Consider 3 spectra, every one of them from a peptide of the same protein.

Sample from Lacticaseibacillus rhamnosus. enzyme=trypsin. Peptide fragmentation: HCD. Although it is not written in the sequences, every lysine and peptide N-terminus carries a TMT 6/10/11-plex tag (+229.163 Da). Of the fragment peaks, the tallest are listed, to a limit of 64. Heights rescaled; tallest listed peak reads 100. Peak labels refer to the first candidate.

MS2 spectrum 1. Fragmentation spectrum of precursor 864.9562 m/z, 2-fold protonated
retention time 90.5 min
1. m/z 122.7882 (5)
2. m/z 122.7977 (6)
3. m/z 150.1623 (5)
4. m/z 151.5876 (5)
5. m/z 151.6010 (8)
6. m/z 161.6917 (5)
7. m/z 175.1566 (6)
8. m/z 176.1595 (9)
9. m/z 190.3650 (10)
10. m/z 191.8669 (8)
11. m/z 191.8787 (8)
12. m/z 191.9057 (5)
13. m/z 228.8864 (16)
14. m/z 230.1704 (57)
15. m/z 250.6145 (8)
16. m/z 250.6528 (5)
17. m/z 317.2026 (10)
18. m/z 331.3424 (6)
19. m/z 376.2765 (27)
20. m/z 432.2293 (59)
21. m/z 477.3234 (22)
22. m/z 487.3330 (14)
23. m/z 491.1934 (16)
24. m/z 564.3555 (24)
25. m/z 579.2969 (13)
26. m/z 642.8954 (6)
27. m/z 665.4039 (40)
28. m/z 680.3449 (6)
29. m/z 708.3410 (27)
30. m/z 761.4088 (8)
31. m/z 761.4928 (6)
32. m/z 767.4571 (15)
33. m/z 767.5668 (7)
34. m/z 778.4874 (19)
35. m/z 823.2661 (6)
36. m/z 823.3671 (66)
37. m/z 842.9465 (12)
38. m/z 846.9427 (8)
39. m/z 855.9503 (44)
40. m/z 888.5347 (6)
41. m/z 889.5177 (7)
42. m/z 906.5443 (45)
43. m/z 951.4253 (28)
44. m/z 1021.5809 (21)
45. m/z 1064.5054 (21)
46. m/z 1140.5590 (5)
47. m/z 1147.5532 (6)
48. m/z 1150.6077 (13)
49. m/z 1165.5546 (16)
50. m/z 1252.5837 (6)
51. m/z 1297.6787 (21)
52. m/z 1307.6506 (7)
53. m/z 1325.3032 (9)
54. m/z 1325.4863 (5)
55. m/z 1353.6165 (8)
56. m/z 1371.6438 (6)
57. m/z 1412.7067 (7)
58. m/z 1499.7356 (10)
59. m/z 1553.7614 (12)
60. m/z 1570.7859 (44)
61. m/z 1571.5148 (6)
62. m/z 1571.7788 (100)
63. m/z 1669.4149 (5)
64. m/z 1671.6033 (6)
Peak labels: 376.28 (y(1) +K), 477.32 (y(2) +T), 564.36 (y(3) +S), 665.40 (y(4) +T), 778.49 (y(5) +L), 906.54 (y(6) +Q), 1021.58 (y(7) +D), 1150.61 (y(8) +E), 1297.68 (y(9) +F), 1412.71 (y(10) +D), 317.20 (b(1) +S), 432.23 (b(2) +D), 579.30 (b(3) +F), 708.34 (b(4) +E), 823.37 (b(5) +D), 951.43 (b(6) +Q), 1064.51 (b(7) +L), 1165.55 (b(8) +T), 1252.58 (b(9) +S), 888.53 (y(6)-18), 889.52 (y(6)-17), 1147.55 (b(8)-18), 680.34 (a(4)), 855.95 (prec-18^2), 230.17 (tag ion)
Call: SDFEDQLTSTK
Match confidence: near certain

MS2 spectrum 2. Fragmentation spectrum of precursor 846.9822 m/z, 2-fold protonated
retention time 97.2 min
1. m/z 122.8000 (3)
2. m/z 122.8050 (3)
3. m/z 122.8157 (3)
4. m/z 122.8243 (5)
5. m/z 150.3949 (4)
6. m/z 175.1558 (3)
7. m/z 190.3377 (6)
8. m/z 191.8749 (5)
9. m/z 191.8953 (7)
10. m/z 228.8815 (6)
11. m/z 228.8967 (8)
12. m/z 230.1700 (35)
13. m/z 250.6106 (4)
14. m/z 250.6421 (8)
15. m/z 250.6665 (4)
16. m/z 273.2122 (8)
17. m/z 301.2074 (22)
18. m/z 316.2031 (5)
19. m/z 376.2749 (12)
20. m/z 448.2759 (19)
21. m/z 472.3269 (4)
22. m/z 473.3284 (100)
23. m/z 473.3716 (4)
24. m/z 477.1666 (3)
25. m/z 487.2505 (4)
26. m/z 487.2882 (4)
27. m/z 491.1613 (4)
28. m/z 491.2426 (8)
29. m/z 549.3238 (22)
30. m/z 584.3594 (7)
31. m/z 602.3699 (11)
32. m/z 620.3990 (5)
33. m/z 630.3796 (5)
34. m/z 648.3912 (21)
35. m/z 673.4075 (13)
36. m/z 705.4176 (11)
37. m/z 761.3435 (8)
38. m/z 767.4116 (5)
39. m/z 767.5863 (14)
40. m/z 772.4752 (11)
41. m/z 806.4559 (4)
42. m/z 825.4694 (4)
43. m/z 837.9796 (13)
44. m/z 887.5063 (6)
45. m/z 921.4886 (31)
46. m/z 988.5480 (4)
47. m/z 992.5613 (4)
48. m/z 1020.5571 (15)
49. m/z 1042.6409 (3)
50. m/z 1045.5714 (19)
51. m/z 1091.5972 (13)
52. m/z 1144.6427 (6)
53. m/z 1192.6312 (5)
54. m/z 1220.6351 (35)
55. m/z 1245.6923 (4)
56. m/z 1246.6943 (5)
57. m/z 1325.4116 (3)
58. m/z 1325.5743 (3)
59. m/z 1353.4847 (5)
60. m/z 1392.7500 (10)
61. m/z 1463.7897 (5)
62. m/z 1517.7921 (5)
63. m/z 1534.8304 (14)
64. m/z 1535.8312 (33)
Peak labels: 376.27 (y(1) +K), 473.33 (y(2) +P), 602.37 (y(3) +E), 673.41 (y(4) +A), 772.48 (y(5) +V), 887.51 (y(6) +D), 988.55 (y(7) +T), 1045.57 (y(8) +G), 1144.64 (y(9) +V), 1245.69 (y(10) +T), 1392.75 (y(11) +F), 301.21 (b(1) +A), 448.28 (b(2) +F), 549.32 (b(3) +T), 648.39 (b(4) +V), 705.42 (b(5) +G), 806.46 (b(6) +T), 921.49 (b(7) +D), 1020.56 (b(8) +V), 1091.60 (b(9) +A), 1220.64 (b(10) +E), 584.36 (y(3)-18), 630.38 (b(4)-18), 273.21 (a(1)), 620.40 (a(4)), 992.56 (a(8)), 837.98 (prec-18^2), 230.17 (tag ion), 1246.69 (y(10) isotope)
Call: AFTVGTDVAEPK
Match confidence: near certain

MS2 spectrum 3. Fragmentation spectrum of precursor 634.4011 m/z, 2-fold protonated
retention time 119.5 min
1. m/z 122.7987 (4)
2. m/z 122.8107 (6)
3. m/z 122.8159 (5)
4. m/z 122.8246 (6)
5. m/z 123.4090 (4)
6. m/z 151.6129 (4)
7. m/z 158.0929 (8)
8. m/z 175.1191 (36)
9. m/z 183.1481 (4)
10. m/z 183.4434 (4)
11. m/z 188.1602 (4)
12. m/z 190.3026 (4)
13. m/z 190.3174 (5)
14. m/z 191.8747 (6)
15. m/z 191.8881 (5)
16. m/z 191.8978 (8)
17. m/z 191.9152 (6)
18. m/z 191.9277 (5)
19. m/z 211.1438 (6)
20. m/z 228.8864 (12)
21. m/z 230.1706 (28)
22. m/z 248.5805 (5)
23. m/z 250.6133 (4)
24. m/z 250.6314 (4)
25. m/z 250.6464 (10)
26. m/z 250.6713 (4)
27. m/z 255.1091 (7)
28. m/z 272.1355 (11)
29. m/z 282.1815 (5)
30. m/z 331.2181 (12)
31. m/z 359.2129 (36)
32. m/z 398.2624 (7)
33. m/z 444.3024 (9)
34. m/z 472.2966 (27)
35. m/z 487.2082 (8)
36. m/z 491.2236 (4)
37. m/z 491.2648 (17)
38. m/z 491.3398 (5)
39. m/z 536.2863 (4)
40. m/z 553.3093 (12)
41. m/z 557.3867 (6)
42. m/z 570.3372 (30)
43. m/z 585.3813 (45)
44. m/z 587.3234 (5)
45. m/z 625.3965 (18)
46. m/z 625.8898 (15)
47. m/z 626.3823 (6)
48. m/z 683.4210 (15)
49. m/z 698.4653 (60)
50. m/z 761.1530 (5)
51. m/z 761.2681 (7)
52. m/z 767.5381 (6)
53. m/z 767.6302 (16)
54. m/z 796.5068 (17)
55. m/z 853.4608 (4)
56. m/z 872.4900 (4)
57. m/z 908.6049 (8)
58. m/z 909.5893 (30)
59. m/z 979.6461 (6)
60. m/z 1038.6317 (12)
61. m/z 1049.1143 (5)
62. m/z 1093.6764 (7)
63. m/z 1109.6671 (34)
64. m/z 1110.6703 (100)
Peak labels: 175.12 (y(1) +R), 570.34 (y(5)), 683.42 (y(6) +L), 796.51 (y(7) +I), 909.59 (y(8) +L), 359.21 (b(1) +E), 472.30 (b(2) +L), 585.38 (b(3) +I), 698.47 (b(4) +L), 908.60 (b(6) +PL), 979.65 (b(7) +A), 1093.68 (b(8) +N), 158.09 (y(1)-17), 272.14 (y(2)-17), 553.31 (y(5)-17), 331.22 (a(1)), 444.30 (a(2)), 557.39 (a(3)), 625.40 (prec-18^2), 625.89 (prec-17^2), 183.15 (internal LP-28), 211.14 (internal LP), 282.18 (internal PLA), 230.17 (tag ion)
Call: ELILPLANR
Match confidence: near certain

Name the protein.
Valine--tRNA ligase (valS, A0AB74ICL7).

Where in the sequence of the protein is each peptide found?
ELILPLANR (247-255), AFTVGTDVAEPK (781-792), SDFEDQLTSTK (861-871).

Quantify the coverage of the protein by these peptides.
They cover 32 of 880 residues (4%).